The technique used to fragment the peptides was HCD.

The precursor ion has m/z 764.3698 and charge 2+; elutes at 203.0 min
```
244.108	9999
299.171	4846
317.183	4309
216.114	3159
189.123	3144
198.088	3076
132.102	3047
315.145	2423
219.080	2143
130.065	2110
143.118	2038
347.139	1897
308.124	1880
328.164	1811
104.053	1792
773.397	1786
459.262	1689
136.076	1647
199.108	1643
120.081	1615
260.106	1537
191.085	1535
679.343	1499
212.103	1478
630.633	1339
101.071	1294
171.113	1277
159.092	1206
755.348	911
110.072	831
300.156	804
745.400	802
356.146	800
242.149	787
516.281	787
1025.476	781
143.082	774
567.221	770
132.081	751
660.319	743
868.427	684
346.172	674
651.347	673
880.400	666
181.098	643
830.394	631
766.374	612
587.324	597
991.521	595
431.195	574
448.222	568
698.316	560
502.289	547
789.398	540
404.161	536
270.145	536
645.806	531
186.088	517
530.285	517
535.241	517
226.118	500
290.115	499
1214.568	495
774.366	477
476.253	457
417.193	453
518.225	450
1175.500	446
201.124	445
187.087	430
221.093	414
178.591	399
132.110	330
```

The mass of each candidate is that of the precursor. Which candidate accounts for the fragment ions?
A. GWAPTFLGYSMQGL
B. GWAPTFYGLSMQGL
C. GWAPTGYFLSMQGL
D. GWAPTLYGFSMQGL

A (GWAPTFLGYSMQGL).

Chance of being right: 99%
Fragment assignments:
244.108,b2
299.171,y3-H2O
317.183,y3
216.114,a2
189.123,y2
132.102,y1
315.145,b3
219.080,SM internal
347.139,SMQ internal
308.124,GYS internal
104.053,imm. M
773.397,b7
459.262,PTFL internal
136.076,imm. Y
199.108,PT internal
120.081,imm. F
260.106,MQ internal
191.085,SM-CO internal
679.343,PTFLGY internal
101.071,imm. Q
171.113,y2-H2O
159.092,imm. W
755.348,y7
300.156,y3-NH3
745.400,a7
516.281,PTFLG internal
660.319,b6
868.427,y8
181.098,PT-H2O internal
431.195,y4-NH3
448.222,y4
698.316,y6
404.161,SMQG internal
270.145,APT internal
186.088,QG internal
290.115,GYS-H2O internal
518.225,y5-NH3
221.093,GY internal